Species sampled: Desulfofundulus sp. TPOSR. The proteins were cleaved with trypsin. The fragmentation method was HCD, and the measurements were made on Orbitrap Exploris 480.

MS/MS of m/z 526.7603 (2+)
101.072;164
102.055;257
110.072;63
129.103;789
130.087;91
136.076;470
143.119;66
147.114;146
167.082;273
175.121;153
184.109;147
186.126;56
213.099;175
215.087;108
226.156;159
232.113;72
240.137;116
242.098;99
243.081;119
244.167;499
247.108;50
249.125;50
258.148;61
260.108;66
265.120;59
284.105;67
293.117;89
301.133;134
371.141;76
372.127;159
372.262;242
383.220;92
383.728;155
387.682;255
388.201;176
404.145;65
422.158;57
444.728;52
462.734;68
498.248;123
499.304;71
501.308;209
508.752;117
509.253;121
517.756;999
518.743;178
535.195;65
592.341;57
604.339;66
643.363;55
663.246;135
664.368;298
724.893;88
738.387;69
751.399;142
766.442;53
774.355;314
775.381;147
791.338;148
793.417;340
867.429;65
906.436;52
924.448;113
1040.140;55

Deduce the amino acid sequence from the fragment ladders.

The precursor's neutral mass is 1051.506 Da, given m/z 526.7603 and charge 2+.

y series, read from the C-terminus, beginning at water plus a proton (19.018):
y1 147.114: +128.096 = K
y2 244.167: +97.053 = P
y3 372.262: +128.095 = K
y4 501.308: +129.046 = E
y5 664.368: +163.060 = Y
y6 793.417: +129.049 = E
y7 924.448: +131.031 = M
Spacing between the final y ion and MH+: 128.07 = Q

The matching sequence is QMEYEKPK, which has a calculated mass of 1051.501 Da.

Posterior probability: 99%
Peak identities: 101.072 -> a1, 102.055 -> Imm-E, 129.103 -> y1-H2O, 130.087 -> y1-NH3, 136.076 -> Imm-Y, 147.114 -> y1, 226.156 -> y2-H2O, 232.113 -> a2, 240.137 -> int EK-H2O, 242.098 -> b2-H2O, 243.081 -> b2-NH3, 244.167 -> y2, 258.148 -> int EK, 260.108 -> b2, 265.120 -> int EY-CO, 293.117 -> int EY, 371.141 -> b3-H2O, 372.127 -> b3-NH3, 372.262 -> y3, 388.201 -> y6-H2O²⁺, 404.145 -> int EYE-H2O, 422.158 -> int EYE, 462.734 -> y7²⁺, 501.308 -> y4, 517.756 -> prec-H2O²⁺, 535.195 -> b4-NH3, 663.246 -> b5-H2O, 664.368 -> y5, 791.338 -> b6-H2O, 793.417 -> y6, 906.436 -> y7-H2O, 924.448 -> y7